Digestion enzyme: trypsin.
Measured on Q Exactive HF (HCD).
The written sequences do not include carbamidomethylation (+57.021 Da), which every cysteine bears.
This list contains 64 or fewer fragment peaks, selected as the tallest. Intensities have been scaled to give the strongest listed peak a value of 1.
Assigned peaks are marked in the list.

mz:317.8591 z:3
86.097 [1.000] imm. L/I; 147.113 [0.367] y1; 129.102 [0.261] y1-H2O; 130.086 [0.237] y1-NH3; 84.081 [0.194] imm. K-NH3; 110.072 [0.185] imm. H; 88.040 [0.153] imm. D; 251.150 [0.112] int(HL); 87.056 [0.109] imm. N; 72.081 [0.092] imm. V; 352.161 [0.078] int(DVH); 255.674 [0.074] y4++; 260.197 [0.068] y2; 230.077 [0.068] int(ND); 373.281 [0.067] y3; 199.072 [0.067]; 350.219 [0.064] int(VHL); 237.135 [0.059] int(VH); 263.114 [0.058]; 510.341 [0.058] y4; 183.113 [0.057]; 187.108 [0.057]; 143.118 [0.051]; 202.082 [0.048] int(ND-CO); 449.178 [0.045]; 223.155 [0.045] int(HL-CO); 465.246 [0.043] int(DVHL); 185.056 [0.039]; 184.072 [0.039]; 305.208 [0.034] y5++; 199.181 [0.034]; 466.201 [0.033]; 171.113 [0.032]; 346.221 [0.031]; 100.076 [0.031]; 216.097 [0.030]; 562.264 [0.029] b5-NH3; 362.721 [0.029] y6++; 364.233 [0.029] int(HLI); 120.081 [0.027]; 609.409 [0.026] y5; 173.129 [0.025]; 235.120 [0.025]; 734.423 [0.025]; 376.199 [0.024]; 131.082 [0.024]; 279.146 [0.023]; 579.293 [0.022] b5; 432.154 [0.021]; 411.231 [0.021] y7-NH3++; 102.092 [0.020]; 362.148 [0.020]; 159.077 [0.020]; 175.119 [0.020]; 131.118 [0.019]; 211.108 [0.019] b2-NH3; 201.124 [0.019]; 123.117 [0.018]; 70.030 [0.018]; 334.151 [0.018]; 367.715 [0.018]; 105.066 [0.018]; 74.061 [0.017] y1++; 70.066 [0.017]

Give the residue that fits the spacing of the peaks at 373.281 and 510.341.
Gap of 137.060 observed, consistent with residue mass 137.059 for histidine (H).

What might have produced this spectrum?
LNDVHLIK
Confidence: 0.99